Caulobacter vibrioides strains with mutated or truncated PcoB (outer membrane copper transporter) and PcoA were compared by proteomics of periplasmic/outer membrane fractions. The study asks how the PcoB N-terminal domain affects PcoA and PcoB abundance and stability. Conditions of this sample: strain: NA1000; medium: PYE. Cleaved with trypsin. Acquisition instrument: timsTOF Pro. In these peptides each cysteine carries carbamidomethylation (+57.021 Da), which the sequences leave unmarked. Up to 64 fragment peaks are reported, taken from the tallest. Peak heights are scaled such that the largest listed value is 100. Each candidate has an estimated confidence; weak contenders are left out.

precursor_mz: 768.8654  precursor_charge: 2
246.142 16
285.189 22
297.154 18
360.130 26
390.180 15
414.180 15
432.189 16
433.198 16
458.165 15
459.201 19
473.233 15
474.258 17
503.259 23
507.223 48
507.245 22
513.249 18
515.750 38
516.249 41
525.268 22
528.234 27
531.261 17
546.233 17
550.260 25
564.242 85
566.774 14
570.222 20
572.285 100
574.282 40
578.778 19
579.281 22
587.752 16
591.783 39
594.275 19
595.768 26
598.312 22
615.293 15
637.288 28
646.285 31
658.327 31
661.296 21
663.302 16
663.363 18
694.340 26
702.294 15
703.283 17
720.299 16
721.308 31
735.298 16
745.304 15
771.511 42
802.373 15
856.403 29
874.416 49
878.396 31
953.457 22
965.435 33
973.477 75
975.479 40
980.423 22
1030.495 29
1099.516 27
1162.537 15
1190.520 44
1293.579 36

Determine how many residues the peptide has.
Length: 15 residues.

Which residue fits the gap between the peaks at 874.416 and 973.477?
Observed difference: 99.061. Matching residue: valine (V). Residue mass: 99.068.

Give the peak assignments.
246.14 -> y2 | 432.19 -> int(GCTL) | 507.22 -> y4 | 546.23 -> y5-18 | 564.24 -> y5 | 572.29 -> b6 | 646.29 -> y6-17 | 663.30 -> y6 | 856.40 -> b9-18 | 874.42 -> b9 | 878.40 -> y8 | 965.44 -> y9 | 973.48 -> b10 | 1030.50 -> b11 | 1162.54 -> a12 | 1190.52 -> b12

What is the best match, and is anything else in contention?
* AGALCVSSQVGCTLN (0.99)

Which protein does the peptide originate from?
Dual-specificity RNA methyltransferase RlmN (rlmN, B8GXM4), residues 128 to 142.

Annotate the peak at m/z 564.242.
mz=564.242; ion=y5; description=the last 5 residues (GCTLN), charge 1+